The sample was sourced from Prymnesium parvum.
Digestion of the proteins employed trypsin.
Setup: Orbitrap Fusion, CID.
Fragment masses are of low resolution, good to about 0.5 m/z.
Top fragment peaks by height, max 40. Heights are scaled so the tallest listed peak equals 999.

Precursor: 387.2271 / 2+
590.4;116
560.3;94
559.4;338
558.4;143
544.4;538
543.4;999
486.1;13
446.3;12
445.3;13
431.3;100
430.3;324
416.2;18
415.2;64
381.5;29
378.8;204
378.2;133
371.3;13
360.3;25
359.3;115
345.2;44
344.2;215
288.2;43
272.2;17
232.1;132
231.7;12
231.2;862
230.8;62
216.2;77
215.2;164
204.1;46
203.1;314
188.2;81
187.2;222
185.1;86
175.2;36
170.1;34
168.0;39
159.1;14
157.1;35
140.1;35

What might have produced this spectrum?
{"TELAALR": 0.98}

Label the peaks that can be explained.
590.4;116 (?)
560.3;94 (?)
559.4;338 (?)
558.4;143 (?)
544.4;538 (?)
543.4;999 (y5)
486.1;13 (?)
446.3;12 (?)
445.3;13 (?)
431.3;100 (y4 isotope)
430.3;324 (y4)
416.2;18 (b4 isotope)
415.2;64 (b4)
381.5;29 (?)
378.8;204 (?)
378.2;133 (precursor-18^2+)
371.3;13 (?)
360.3;25 (y3 isotope)
359.3;115 (y3)
345.2;44 (?)
344.2;215 (b3)
288.2;43 (y2)
272.2;17 (?)
232.1;132 (?)
231.7;12 (?)
231.2;862 (b2)
230.8;62 (?)
216.2;77 (?)
215.2;164 (?)
204.1;46 (?)
203.1;314 (a2)
188.2;81 (?)
187.2;222 (?)
185.1;86 (?)
175.2;36 (y1)
170.1;34 (?)
168.0;39 (?)
159.1;14 (?)
157.1;35 (y1-18)
140.1;35 (?)

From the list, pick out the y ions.
y1, y2, y3, y4 and y5.

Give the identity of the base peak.
m/z 543.4, ion y5, the last 5 residues (LAALR), charge 1+.